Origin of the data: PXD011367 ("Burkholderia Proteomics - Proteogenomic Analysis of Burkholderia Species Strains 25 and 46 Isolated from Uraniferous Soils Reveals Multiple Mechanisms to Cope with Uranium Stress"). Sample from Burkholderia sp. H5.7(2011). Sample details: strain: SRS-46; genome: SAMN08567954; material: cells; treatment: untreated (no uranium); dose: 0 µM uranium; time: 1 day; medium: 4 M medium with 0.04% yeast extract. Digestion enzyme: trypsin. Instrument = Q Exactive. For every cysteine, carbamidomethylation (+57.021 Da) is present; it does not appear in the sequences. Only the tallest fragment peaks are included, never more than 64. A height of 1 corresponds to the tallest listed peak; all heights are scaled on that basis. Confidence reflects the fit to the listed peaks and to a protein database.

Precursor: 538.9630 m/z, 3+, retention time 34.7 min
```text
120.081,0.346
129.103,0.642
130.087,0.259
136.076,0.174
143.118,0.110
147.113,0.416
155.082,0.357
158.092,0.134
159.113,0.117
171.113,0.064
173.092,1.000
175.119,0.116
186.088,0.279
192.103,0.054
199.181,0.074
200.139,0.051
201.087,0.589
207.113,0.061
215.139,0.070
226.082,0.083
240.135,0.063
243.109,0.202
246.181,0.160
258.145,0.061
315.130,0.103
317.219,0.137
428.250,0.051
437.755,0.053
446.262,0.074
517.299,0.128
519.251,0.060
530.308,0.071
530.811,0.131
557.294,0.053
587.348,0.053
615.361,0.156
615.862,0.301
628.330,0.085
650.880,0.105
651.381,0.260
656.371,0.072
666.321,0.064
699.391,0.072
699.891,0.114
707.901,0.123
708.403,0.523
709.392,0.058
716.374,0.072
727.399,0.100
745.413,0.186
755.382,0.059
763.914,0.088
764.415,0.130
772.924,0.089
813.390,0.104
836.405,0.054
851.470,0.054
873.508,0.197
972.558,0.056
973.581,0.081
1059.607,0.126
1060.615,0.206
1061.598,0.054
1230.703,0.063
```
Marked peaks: 147.113: y1 +K | 246.181: y2 +V | 317.219: y3 +A | 159.113: y3^2 | 446.262: y4 +E | 517.299: y5 +A | 745.413: y7 +EV | 873.508: y8 +K | 1059.607: y10 +SV | 530.308: y10^2 | 615.361: y12^2 +GL | 650.880: y13^2 +A | 707.901: y14^2 +N | 201.087: b2 +AE | 315.130: b3 +N | 129.103: y1-18 | 130.087: y1-17 | 428.250: y4-18 | 727.399: y7-18 | 699.391: y14-17^2 | 763.914: y15-17^2 | 173.092: a2 | 143.118: int GL-28 | 158.092: int NA-28 | 171.113: int GL | 186.088: int NA | 240.135: int KE-18 | 243.109: int NAG | 258.145: int KE | 699.891: y14-17^2 13C | 764.415: y15-17^2 13C
Top hit: AENAGLSVKEVAEAVK (prob. 99%)
Chemical formula: C69H119N19O25 | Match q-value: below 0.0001 | Observed mass: 1613.867 Da | Order not shown by the fragments: A1-E2, G5-L6, S7-V8, E10-V11